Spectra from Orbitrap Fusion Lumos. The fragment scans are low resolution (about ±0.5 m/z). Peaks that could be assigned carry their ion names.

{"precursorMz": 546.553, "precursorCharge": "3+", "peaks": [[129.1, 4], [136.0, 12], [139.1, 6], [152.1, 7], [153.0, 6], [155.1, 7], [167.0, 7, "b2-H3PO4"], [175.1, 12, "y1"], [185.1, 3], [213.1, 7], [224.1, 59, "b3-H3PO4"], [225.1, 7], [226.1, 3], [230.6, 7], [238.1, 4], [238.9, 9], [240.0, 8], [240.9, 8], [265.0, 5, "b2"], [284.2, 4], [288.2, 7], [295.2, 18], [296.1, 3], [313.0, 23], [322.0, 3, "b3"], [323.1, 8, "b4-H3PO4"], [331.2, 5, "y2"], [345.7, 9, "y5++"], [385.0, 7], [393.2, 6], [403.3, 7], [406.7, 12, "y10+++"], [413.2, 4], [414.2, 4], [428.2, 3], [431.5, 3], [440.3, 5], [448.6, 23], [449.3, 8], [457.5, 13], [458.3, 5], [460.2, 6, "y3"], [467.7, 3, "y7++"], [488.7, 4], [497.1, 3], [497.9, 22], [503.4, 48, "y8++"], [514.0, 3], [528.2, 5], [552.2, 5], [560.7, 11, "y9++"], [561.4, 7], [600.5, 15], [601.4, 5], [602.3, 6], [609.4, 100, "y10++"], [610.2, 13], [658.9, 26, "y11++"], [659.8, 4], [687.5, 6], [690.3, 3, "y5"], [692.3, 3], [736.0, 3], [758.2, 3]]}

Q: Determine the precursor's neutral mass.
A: First m/z − 1.00728, then × 3: 1636.637 Da.

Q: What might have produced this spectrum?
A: S[Phospho]PGVPDAEDDDERR - 0.99

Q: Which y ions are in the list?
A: y1, y2, y3, y5, y7, y8, y9, y10 and y11.